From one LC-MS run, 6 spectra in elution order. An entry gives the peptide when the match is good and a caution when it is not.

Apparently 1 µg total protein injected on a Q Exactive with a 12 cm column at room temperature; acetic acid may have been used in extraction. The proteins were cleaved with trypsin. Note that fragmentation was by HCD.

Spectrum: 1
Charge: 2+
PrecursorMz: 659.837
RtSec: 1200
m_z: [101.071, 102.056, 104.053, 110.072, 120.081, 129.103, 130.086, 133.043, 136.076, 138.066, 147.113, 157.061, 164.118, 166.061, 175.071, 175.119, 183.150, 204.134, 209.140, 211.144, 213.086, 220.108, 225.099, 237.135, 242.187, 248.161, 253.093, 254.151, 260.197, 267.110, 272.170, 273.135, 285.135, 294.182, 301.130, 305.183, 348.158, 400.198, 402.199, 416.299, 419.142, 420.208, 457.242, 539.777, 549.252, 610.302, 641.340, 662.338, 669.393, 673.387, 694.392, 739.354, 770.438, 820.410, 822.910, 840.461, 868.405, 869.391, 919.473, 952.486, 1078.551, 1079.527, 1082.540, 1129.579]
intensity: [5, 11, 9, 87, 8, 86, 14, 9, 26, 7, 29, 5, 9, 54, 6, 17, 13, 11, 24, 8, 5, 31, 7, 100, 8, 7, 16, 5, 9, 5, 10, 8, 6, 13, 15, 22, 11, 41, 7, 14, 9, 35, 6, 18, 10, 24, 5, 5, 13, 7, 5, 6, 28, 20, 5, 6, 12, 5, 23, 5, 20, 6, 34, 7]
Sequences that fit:
- VHYVGTLEN[+0.9840]GTK, probability 99%
Share of listed intensity explained: 58%
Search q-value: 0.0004
Neutral mass: 1317.659 Da
Ions assigned: 147.11 y(1), 248.16 y(2), 305.18 y(3), 420.21 y(4), 549.25 y(5), 662.34 y(6), 820.41 y(8), 919.47 y(9), 1082.54 y(10), 610.30 y(11)++, 237.14 b(2), 400.20 b(3), 129.10 y(1)-H2O, 130.09 y(1)-NH3, 402.20 y(4)-H2O, 209.14 a(2), 273.14 internal-HY-CO, 301.13 internal-HY, 102.06 imm E, 110.07 imm H, 136.08 imm Y

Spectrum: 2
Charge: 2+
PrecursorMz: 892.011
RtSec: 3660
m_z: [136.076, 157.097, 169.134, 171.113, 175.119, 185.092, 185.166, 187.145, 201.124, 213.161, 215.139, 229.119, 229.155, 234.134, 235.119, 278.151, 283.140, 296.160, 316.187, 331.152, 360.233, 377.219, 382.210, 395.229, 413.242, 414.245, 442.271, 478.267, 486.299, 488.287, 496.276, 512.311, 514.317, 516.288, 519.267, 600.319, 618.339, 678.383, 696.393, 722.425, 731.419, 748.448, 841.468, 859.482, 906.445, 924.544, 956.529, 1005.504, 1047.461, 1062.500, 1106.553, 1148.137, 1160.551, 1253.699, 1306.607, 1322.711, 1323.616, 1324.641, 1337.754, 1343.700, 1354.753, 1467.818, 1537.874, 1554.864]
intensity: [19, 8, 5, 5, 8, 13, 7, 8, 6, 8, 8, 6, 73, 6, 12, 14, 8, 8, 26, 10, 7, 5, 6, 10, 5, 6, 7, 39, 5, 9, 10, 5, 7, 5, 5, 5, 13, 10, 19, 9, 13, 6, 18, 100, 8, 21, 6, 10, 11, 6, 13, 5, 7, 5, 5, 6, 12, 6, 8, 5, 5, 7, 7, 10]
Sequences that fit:
- HPNAVVLQPPTVTISPL, probability 99%
Share of listed intensity explained: 61%
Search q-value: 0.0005
Neutral mass: 1782.007 Da
Ions assigned: 229.16 y(2), 316.19 y(3), 924.54 y(9), 235.12 b(2), 519.27 b(5), 618.34 b(6), 731.42 b(7), 859.48 b(8), 956.53 b(9), 1253.70 b(12), 1354.75 b(13), 1467.82 b(14), 1554.86 b(15), 512.31 y(5)-H2O, 331.15 b(3)-H2O, 600.32 b(6)-H2O, 841.47 b(8)-H2O, 157.10 internal-SP-CO, 171.11 internal-AV, 185.09 internal-SP, 185.17 internal-VL-CO, 187.15 internal-TI-CO, 201.12 internal-TV, 213.16 internal-VL, 215.14 internal-TI, 278.15 internal-PPT-H2O, 283.14 internal-PNA, 296.16 internal-PPT, 382.21 internal-PNAV, 395.23 internal-PPTV, 496.28 internal-PPTVT

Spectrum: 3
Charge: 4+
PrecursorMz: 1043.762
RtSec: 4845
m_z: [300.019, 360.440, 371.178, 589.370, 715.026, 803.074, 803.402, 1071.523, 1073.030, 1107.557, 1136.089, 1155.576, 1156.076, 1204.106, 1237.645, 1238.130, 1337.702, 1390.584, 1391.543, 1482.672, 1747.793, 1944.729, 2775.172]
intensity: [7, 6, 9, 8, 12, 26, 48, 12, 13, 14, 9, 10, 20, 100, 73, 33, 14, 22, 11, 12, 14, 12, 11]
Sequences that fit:
- FNLANDGEGLDEDIFLPPAPLLAGAHC[+57.0215]AGLQSYHDLYR as its M+2 isotope, probability 55%
Neutral mass: 4171.019 Da (M+2 peak)
Ions assigned: 1482.67 y(12), 1747.79 y(15), 1071.52 y(19)++, 1155.58 y(21)++, 1204.11 y(22)++, 803.07 y(22)+++, 1390.58 b(13), 589.37 internal-PPAPLL, 803.40 y(22)+++ isotope, 1156.08 y(21)++ isotope

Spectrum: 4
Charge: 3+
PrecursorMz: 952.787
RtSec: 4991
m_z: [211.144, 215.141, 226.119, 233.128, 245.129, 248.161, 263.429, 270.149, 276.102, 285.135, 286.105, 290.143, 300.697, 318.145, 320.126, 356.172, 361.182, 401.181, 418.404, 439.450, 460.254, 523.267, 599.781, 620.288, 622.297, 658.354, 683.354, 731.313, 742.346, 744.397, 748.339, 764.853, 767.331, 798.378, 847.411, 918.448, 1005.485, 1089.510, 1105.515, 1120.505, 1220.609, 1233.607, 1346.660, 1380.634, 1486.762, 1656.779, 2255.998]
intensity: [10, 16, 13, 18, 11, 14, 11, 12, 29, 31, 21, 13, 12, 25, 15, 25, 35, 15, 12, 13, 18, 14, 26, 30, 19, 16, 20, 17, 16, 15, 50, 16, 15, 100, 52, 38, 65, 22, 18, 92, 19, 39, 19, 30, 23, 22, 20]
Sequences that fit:
- FHAVDLDPYGTASTFLDSAVQC[+57.0215]VADR as its M+1 isotope, probability 99%
Share of listed intensity explained: 60%
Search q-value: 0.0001
Neutral mass: 2855.339 Da (M+1 peak)
Ions assigned: 290.14 y(2), 361.18 y(3), 460.25 y(4), 620.29 y(5), 748.34 y(6), 847.41 y(7), 918.45 y(8), 1005.49 y(9), 1120.51 y(10), 1233.61 y(11), 1380.63 y(12), 285.14 b(2), 356.17 b(3), 683.35 b(6), 798.38 b(7), 731.31 y(6)-NH3, 599.78 b(11)-H2O++, 318.15 internal-PYG

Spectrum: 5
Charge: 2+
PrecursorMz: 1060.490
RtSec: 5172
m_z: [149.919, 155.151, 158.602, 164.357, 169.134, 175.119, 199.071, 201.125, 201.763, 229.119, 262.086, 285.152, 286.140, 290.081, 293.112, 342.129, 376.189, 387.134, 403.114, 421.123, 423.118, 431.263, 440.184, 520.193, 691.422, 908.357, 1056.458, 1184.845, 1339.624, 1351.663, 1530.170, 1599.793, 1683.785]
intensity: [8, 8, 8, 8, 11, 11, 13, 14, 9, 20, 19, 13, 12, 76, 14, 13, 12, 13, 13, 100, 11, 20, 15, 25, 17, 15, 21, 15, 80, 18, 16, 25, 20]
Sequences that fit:
- C[+57.0215]EMVFLPEC[+57.0215]FDFIGLNK as its M+1 isotope, probability 90%
Share of listed intensity explained: 58%
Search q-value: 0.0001
Neutral mass: 2118.965 Da (M+1 peak)
Ions assigned: 431.26 y(4), 691.42 y(6), 1339.62 y(11), 1599.79 y(13), 290.08 b(2), 421.12 b(3), 520.19 b(4), 403.11 b(3)-H2O, 262.09 a(2), 376.19 internal-DFI, 387.13 internal-PEC[+57.0215]

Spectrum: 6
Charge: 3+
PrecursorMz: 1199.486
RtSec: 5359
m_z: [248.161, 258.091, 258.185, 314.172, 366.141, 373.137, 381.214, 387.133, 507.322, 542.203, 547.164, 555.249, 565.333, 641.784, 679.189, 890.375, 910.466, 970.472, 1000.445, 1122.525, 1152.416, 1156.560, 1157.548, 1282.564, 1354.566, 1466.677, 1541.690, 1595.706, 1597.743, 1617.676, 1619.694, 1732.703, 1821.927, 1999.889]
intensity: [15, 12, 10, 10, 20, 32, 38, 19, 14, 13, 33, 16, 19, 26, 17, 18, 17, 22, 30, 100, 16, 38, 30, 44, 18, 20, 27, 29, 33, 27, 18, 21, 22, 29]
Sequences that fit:
- DQEWSLMC[+57.0215]PC[+57.0215]EC[+57.0215]PGLDDC[+57.0215]WGEEFEALYAK as its M+1 isotope, probability 90%
Share of listed intensity explained: 39%
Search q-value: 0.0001
Neutral mass: 3595.436 Da (M+1 peak)
Ions assigned: 381.21 y(3), 565.33 y(5), 970.47 y(8), 1156.56 y(10), 1617.68 y(13), 1732.70 y(14), 1999.89 y(17), 1000.45 y(17)++, 373.14 b(3), 890.38 b(7), 314.17 internal-EAL, 387.13 internal-PC[+57.0215]E, 547.16 internal-C[+57.0215]PC[+57.0215]E